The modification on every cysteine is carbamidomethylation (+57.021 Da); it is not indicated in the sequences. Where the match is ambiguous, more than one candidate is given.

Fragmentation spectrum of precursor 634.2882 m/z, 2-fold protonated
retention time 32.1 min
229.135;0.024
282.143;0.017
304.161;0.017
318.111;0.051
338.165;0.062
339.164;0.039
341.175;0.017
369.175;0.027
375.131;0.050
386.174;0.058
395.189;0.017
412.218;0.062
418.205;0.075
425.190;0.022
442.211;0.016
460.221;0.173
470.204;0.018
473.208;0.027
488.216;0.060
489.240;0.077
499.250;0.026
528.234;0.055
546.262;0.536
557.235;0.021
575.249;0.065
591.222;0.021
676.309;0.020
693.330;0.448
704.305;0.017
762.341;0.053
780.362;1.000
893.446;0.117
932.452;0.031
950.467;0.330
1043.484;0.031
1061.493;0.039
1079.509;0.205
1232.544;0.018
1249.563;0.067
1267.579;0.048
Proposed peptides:
#1 GMEGLSFGANER | firm, 99%
Mods: none
Cleavages seen: 9 of 11
Protein: Acyl-CoA dehydrogenase, short-chain specific (CCNA_01412, A0A0H3C6G8)
Fragment annotation:
y2	304.161
b3	318.111
y6-H2O++	338.165
b4	375.131
y3	418.205
a5	460.221
b5-H2O	470.204
b5	488.216
y4	489.240
y5	546.262
b6-H2O	557.235
b6	575.249
y6-NH3	676.309
y6	693.330
b7-H2O	704.305
y7	780.362
y8	893.446
y9-H2O	932.452
y9	950.467
y10-H2O	1061.493
y10	1079.509
precursor	1267.579

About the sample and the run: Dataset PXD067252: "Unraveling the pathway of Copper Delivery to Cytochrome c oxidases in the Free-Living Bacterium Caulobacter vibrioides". In terms of species, the sample is from Caulobacter vibrioides NA1000. Sample conditions: strain: NA1000; material: whole cells. Proteins were digested with trypsin. Instrument | timsTOF Pro.